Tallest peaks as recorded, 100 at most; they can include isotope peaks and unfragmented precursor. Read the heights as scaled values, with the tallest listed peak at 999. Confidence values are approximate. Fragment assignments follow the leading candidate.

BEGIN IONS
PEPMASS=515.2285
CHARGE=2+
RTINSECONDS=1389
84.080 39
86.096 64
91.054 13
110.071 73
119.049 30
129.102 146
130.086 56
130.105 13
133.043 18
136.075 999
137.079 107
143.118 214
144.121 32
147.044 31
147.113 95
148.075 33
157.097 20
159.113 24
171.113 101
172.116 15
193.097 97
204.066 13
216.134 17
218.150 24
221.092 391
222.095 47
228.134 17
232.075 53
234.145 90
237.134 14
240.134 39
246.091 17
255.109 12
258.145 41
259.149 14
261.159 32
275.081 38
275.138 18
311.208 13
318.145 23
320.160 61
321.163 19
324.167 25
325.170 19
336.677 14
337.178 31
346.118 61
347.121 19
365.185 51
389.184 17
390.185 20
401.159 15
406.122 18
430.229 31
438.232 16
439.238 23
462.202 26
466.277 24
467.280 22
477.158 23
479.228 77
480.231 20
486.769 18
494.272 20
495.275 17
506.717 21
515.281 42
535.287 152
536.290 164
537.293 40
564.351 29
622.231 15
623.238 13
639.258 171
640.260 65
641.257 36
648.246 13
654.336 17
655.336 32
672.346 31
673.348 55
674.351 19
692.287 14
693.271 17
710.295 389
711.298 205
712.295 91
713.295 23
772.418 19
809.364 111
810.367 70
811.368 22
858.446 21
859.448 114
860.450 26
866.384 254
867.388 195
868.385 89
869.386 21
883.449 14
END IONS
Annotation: 147.113 y1, 234.145 y2, 365.185 y3, 479.228 y4, 639.258 y5, 710.295 y6, 809.364 y7, 866.384 y8, 221.092 b2, 320.160 b3, 129.102 y1-H2O, 130.086 y1-NH3, 216.134 y2-H2O, 462.202 y4-NH3, 622.231 y5-NH3, 692.287 y6-H2O, 693.271 y6-NH3, 648.246 b6-NH3, 193.097 a2, 506.717 prec-NH3 2+, 157.097 int. GV, 228.134 int. GVA, 232.075 int. AC[+57.0215], 246.091 int. NM, 275.081 int. C[+57.0215]N, 346.118 int. AC[+57.0215]N, 406.122 int. C[+57.0215]NM, 477.158 int. AC[+57.0215]NM, 84.080 immonium K-NH3, 133.043 immonium C(cam), 136.075 immonium Y, 130.105 y1-H2O iso1, 137.079 immonium Y iso1, 222.095 b2 iso1, 321.163 b3 iso1, 347.121 int. AC[+57.0215]N iso1, 480.231 y4 iso1, 623.238 y5-NH3 iso1, 640.260 y5 iso1, 711.298 y6 iso1, 810.367 y7 iso1, 811.368 y7 iso2, 867.388 y8 iso1, 868.385 y8 iso2, 869.386 y8 iso3
Proposed sequence: YGVAC[+57.0215]NMSK
Estimated confidence: secure
Error: +0.5 ppm | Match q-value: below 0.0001 | Order not fixed by the main ion series: none
Likely co-fragmented peptide: GLSVHPGYAK [z=2] - 171.113 b2, 218.150 y2, 258.145 b3, 438.232 y4, 494.272 b5, 535.287 y5, 672.346 y6, 858.446 y8

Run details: The sample is from Prevotella intermedia ATCC 25611 = DSM 20706. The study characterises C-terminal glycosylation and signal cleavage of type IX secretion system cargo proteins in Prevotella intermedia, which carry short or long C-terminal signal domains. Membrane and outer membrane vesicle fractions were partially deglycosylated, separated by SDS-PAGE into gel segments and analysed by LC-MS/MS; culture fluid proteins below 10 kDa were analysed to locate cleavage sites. Sample details: strain: ATCC 25611; medium: brain-heart infusion and tryptic soy broth with hemin, vitamin K and cysteine; time: 24 h growth. For digestion, trypsin was used. Instrument | Orbitrap Fusion Lumos.